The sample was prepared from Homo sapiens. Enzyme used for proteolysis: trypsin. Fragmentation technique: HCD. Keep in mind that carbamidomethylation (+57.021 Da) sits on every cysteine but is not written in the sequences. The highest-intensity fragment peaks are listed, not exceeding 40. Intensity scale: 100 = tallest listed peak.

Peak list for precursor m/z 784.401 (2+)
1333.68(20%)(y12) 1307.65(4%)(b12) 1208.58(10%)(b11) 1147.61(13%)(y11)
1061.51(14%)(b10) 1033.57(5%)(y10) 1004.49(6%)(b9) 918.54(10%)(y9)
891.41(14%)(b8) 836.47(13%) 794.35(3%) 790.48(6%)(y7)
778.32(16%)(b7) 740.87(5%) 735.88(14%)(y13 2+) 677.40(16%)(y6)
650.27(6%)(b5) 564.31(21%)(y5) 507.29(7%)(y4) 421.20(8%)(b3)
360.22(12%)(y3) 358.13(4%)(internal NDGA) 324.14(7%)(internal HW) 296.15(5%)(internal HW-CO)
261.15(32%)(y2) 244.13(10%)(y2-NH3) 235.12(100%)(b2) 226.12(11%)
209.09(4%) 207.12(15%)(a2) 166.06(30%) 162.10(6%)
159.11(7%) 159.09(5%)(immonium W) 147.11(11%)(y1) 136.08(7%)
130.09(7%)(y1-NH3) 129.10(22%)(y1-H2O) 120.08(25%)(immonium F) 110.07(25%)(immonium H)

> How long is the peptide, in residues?
14 amino acid residues.

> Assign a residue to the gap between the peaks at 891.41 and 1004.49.
The gap equals 113.08 and corresponds to leucine or isoleucine (L/I), which has a residue mass of 113.08.

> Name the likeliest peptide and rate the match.
* PHWNDGAILGFVNK (0.99)

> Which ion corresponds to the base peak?
That's b2 at m/z 235.12, in other words the first 2 residues (PH), charge 1+.

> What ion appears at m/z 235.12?
At m/z 235.12: b2, corresponding to the first 2 residues (PH), charge 1+.

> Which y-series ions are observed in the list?
y1, y2, y3, y4, y5, y6, y7, y9, y10, y11, y12 and y13.

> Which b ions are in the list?
b2, b3, b5, b7, b8, b9, b10, b11 and b12.